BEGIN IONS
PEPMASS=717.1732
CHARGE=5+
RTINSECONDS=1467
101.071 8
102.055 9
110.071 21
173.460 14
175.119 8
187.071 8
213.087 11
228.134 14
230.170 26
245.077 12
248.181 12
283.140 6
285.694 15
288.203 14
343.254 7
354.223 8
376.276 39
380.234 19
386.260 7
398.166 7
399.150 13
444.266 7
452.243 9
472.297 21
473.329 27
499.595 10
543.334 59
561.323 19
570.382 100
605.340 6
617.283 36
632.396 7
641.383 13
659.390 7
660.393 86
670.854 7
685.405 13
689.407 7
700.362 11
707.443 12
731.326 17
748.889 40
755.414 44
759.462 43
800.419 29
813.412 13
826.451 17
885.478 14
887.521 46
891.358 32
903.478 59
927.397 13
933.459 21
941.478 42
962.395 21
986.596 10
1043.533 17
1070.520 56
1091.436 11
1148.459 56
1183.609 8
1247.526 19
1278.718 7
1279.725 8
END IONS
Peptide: [TMT6plex]-LEAPDADELPK[TMT6plex]GEFDPGQDTYQHPPK[TMT6plex] (confidence 0.99)
Modifications: a TMT 6/10/11-plex tag on the N-terminus, a TMT 6/10/11-plex tag on K11 and a TMT 6/10/11-plex tag on K26; Elemental formula: C152[13C]12H248N35[15N]3O51; Error: +0.1 ppm; Intensity explained: 55%; Bond coverage: 14 of 25; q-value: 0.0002; Protein: Aconitate hydratase, mitochondrial (ACO2, Q99798); Protein's organism: Homo sapiens; Residues whose order the peaks leave open: P4-D5, P10-D15, G17-Q22
Peak annotations: {"y3": 570.382, "b3": 543.334, "internal PK[TMT6plex]GEFD": 903.478, "b8": 1070.520, "b5": 755.414, "b7": 941.478, "y11++": 748.889, "y1": 376.276, "y17+++": 800.419, "y2": 473.329, "whole tag": 230.170, "b2": 472.297, "H immonium": 110.071, "b15++": 1043.533, "b6": 826.451, "y3++": 285.694, "internal PK[TMT6plex]GE": 641.383, "internal PDAD": 399.150, "internal DE": 245.077, "y4": 707.443, "y10++": 700.362, "internal PD": 213.087, "y11+++": 499.595, "E immonium": 102.055, "internal DA": 187.071, "Q immonium": 101.071, "b9": 1183.609, "y4++": 354.223, "b1": 343.254, "internal DPGQ": 398.166, "internal PGQ": 283.140}

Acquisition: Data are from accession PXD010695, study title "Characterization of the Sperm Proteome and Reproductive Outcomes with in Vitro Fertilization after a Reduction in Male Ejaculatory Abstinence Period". This sample is of Homo sapiens origin. Conditions of this sample: material: sperm from semen; clinical group: normal. The protease used was trypsin. The fragmentation method was HCD, and the measurements were made on Orbitrap Fusion.